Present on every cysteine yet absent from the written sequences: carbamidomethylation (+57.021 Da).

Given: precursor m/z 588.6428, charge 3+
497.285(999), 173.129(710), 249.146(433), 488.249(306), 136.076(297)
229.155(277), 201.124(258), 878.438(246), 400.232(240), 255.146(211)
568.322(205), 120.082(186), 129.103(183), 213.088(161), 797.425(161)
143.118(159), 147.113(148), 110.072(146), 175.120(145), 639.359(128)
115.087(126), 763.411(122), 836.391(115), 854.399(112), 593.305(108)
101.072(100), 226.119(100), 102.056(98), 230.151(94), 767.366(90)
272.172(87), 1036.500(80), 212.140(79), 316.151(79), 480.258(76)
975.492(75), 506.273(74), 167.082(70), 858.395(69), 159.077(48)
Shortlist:
1. SLDLSHNSLSAAAPGAPR (confidence 99%)
Modifications: none
Matched intensity: 60%
Bond coverage: 11 of 17
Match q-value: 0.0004
Species: Equus caballus
Peptide ends: one end was not made by the enzyme
Labelled peaks:
497.285(999) y5, 173.129(710) a2, 249.146(433) y5++, 488.249(306) none, 136.076(297) none
229.155(277) none, 201.124(258) b2, 878.438(246) none, 400.232(240) y4, 255.146(211) y2-NH3
568.322(205) y6, 120.082(186) none, 129.103(183) none, 213.088(161) none, 797.425(161) y9
143.118(159) none, 147.113(148) none, 110.072(146) Imm-H, 175.120(145) y1, 639.359(128) y7
115.087(126) none, 763.411(122) none, 836.391(115) b8-H2O, 854.399(112) b8, 593.305(108) none
101.072(100) none, 226.119(100) int. APG, 102.056(98) none, 230.151(94) none, 767.366(90) b7
272.172(87) y2, 1036.500(80) b10-H2O, 212.140(79) none, 316.151(79) b3, 480.258(76) y5-NH3
975.492(75) none, 506.273(74) none, 167.082(70) none, 858.395(69) none, 159.077(48) int. SA

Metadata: Organism(s): Equus caballus. Sample details: material: synovial fluid; extract: ProteoMiner depleted. Proteins were digested with trypsin. Instrument for these spectra: Q Exactive.